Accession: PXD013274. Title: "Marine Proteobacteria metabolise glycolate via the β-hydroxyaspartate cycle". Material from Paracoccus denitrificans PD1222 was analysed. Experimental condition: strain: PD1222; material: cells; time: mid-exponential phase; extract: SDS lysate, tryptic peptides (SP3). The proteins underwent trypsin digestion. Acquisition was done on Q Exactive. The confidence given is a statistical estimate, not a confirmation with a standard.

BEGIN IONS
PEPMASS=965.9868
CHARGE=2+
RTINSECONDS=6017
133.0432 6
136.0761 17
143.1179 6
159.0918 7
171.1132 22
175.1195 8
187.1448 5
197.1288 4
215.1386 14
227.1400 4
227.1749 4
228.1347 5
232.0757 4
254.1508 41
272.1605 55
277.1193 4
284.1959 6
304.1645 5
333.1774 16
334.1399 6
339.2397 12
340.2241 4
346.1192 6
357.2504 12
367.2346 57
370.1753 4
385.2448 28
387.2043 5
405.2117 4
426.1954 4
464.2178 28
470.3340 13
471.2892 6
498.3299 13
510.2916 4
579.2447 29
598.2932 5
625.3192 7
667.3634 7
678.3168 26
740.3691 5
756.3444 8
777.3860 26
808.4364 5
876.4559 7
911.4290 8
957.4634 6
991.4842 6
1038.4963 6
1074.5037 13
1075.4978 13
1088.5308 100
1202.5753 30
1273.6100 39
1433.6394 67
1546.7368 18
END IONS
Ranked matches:
1. GLTLLC(cam)ANPDVVVDMGEK 99%
PTMs: carbamidomethylation on C6 | Elemental formula: C82H139N21O28S2 | Calculated monoisotopic mass: 1929.9540 Da | Bond coverage: 14 of 17 | Protein: HAD-superfamily subfamily IIA hydrolase like protein (Pden_3660, A1B883) | Neutral mass: 1929.959 Da
Labelled peaks:
ion	m/z
imm. C(cam)	133.0432
a2	143.1179
b2	171.1132
internal-LT-CO	187.1448
internal-LT-H2O	197.1288
internal-LT	215.1386
internal-LL	227.1749
internal-C(cam)A	232.0757
b3-H2O	254.1508
b3	272.1605
y3	333.1774
internal-C(cam)AN	346.1192
a4	357.2504
b4-H2O	367.2346
b4	385.2448
internal-LLC(cam)	387.2043
y4	464.2178
a5	470.3340
b5	498.3299
internal-PDVVV	510.2916
y5	579.2447
internal-PDVVVD	625.3192
y6	678.3168
y7	777.3860
y8	876.4559
precursor-NH3 2+	957.4634
y9	991.4842
b10-NH3	1038.4963
y10	1088.5308
y11	1202.5753
y12	1273.6100
y13	1433.6394
y14	1546.7368